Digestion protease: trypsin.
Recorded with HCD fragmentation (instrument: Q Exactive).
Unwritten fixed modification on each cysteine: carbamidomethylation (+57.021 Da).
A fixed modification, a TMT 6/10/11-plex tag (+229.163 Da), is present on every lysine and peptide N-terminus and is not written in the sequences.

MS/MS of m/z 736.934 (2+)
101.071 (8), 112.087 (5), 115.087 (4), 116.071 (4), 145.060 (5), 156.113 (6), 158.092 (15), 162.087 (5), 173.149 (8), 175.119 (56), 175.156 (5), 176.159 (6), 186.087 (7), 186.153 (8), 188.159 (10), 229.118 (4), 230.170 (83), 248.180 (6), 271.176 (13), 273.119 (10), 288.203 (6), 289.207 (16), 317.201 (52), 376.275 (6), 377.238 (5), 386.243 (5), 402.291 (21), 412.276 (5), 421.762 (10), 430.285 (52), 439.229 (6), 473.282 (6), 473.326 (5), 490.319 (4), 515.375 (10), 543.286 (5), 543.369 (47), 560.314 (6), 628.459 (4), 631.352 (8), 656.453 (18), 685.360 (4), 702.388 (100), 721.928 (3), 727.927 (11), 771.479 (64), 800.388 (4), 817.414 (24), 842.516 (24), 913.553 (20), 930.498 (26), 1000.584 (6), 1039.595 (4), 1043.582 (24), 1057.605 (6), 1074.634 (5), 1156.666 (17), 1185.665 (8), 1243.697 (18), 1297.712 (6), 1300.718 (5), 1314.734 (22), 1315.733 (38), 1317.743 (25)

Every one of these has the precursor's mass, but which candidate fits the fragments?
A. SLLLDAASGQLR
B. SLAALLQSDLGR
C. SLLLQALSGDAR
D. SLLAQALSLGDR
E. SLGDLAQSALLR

Candidate A, SLLLDAASGQLR.

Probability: 0.99
Labelled peaks: 175.119 (y1 +R); 288.203 (y2 +L); 473.282 (y4 +GQ); 560.314 (y5 +S); 631.352 (y6 +A); 702.388 (y7 +A); 817.414 (y8 +D); 930.498 (y9 +L); 1043.582 (y10 +L); 1156.666 (y11 +L); 317.201 (b1 +S); 430.285 (b2 +L); 543.369 (b3 +L); 656.453 (b4 +L); 771.479 (b5 +D); 842.516 (b6 +A); 913.553 (b7 +A); 1000.584 (b8 +S); 1057.605 (b9 +G); 1185.665 (b10 +Q); 158.092 (y1-NH3); 271.176 (y2-NH3); 543.286 (y5-NH3); 685.360 (y7-NH3); 800.388 (y8-NH3); 412.276 (b2-H2O); 1039.595 (b9-H2O); 289.207 (a1); 402.291 (a2); 515.375 (a3); 628.459 (a4); 727.927 (precursor-H2O++); 145.060 (int SG); 186.087 (int GQ); 229.118 (int LD); 273.119 (int SGQ); 101.071 (Imm-Q); 112.087 (Imm-R-NH3); 230.170 (intact tag)